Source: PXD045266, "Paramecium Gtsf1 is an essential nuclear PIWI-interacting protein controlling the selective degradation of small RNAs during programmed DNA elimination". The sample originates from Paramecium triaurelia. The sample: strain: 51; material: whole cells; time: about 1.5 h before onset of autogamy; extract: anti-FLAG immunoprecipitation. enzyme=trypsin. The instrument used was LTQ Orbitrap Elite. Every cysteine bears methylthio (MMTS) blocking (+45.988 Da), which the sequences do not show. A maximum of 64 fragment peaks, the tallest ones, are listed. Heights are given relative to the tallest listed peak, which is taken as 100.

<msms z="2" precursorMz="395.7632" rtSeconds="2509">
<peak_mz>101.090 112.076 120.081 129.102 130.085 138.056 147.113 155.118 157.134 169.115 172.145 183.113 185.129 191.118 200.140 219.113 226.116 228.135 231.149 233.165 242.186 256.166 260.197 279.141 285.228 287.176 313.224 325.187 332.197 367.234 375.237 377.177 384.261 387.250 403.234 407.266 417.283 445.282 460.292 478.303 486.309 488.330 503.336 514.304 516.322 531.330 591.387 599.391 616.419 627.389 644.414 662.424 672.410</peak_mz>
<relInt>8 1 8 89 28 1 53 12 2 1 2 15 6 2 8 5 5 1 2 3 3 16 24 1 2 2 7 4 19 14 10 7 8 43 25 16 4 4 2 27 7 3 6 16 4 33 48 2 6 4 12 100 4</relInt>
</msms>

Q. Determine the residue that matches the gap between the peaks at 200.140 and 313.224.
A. The gap equals 113.084 and corresponds to leucine or isoleucine (L/I), which has a residue mass of 113.084.

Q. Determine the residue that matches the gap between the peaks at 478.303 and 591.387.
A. Spacing 113.084 -> leucine or isoleucine (L/I), residue mass 113.084.

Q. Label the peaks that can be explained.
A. y1 +K at 147.11 | y2 +I at 260.20 | y3 +F at 407.27 | y4 +A at 478.30 | y5 +I at 591.39 | y6 +A at 662.42 | b2 +KA at 200.14 | b3 +I at 313.22 | b4 +A at 384.26 | b5 +F at 531.33 | b6 +I at 644.41 | y1-H2O at 129.10 | y1-NH3 at 130.09 | y2-H2O at 242.19 | y4-H2O at 460.29 | b2-NH3 at 183.11 | b4-NH3 at 367.23 | b5-NH3 at 514.30 | b6-NH3 at 627.39 | a2 at 172.15 | a3 at 285.23 | a5 at 503.34 | a6 at 616.42 | parent-NH3^2 at 387.25 | internal-AI-CO at 157.13 | internal-AI at 185.13 | internal-AF-CO at 191.12 | internal-AF at 219.11 | internal-AIA at 256.17 | internal-IAF at 332.20 | internal-AIAF at 403.23 | internal-IAFI at 445.28 | Imm-F at 120.08

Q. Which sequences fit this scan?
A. KAIAFIK
ID confidence: 99%